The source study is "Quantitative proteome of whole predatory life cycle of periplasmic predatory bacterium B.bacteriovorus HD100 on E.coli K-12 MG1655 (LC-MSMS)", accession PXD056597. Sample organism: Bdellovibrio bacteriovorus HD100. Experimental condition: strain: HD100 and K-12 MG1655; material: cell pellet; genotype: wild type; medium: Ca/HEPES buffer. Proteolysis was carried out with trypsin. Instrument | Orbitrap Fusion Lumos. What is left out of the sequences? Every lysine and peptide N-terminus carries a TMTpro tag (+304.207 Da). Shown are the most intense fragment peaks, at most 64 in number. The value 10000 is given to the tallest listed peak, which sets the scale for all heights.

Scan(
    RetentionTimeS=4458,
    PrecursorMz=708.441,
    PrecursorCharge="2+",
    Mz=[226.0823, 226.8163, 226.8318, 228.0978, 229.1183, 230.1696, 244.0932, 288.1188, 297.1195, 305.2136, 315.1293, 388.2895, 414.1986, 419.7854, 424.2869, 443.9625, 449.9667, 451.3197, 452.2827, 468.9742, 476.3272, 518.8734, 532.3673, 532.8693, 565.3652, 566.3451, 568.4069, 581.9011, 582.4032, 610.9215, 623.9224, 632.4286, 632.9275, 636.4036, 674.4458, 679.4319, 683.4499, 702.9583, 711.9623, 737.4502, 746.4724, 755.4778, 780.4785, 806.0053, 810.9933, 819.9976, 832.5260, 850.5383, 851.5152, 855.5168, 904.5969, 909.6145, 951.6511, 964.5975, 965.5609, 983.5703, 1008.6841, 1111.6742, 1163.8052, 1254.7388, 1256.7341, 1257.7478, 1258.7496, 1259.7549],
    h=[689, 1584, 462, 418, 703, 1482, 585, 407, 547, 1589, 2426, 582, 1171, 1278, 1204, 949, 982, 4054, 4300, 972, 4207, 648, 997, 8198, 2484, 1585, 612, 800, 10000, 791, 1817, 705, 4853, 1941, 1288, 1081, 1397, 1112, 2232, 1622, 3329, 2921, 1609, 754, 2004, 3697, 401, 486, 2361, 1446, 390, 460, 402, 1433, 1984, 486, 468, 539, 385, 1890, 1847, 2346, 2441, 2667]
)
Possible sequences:
- FIATLDK | 99%
Explained intensity: 25%; Protein: Alanine--tRNA ligase (alaS, P61698); Protein positions: 371-377
Ions assigned: 305.21 = whole tag | 424.29 = a1 | 451.32 = y1 | 452.28 = b1 | 565.37 = b2 | 566.35 = y2 | 636.40 = b3 | 679.43 = y3 | 737.45 = b4 | 780.48 = y4 | 832.53 = b5-18 | 850.54 = b5 | 851.52 = y5 | 964.60 = y6 | 965.56 = b6